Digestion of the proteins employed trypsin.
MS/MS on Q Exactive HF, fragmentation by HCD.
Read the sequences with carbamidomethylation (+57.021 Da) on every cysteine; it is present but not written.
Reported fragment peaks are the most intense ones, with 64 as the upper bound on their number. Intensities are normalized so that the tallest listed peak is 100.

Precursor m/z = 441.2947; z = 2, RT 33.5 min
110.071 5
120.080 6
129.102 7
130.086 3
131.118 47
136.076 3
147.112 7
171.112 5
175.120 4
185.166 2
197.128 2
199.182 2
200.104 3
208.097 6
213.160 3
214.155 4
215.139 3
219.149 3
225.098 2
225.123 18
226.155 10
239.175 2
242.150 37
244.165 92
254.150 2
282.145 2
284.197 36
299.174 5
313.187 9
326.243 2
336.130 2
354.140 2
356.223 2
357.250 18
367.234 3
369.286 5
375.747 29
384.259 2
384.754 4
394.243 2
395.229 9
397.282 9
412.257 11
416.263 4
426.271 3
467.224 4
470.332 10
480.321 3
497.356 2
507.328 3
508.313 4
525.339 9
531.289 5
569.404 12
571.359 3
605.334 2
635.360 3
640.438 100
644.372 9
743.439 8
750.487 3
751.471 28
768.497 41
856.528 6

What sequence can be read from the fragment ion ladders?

The precursor m/z of 441.2947 at charge 2+ translates to a neutral mass of 880.575 Da.

Start at 19.018 (water plus a proton) and follow the y series from the C-terminus:
y1 147.112: +128.094 = K
y2 244.165: +97.053 = P
y3 357.250: +113.085 = L/I
y4 470.332: +113.082 = L/I
y(n) 768.497: +298.165 = a gap, left open
From the final y ion to the whole peptide (MH+): 113.09 = L/I

With a proton (1.007) as the starting point, the b ladder from the N-terminus reads:
b(n) 284.197: +283.190 = a gap, left open
b(n) 412.257: +128.060 = Q
b(n) 525.339: +113.082 = L/I
From the last b ion up to MH+ less water: 338.23 = a gap, left open

The complement of y 768.497 lies 170.10 from b 284.197: a gap that could be A + V, or G + L/I

From these steps alone: L[gap 170.10]QLLPK. Each L may be isoleucine.

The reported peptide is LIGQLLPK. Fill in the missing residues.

IG weighs 170.106, for the gap of 170.10.
Total: 880.575 Da calculated, 880.575 Da from the precursor.

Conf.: secure
What each peak is: 147.112 -> y1; 244.165 -> y2; 357.250 -> y3; 470.332 -> y4; 768.497 -> y7; 384.754 -> y7^2; 284.197 -> b3; 412.257 -> b4; 525.339 -> b5; 129.102 -> y1-H2O; 130.086 -> y1-NH3; 226.155 -> y2-H2O; 751.471 -> y7-NH3; 394.243 -> b4-H2O; 395.229 -> b4-NH3; 507.328 -> b5-H2O; 508.313 -> b5-NH3; 199.182 -> a2; 384.259 -> a4; 171.112 -> int(IG); 214.155 -> int(QL-CO); 242.150 -> int(QL)
Another precursor seems to contribute: LESHLVLDQLR (3+), giving 175.120 -> y1; 416.263 -> y3; 467.224 -> b4; 531.289 -> y4; 644.372 -> y5; 743.439 -> y6; 856.528 -> y7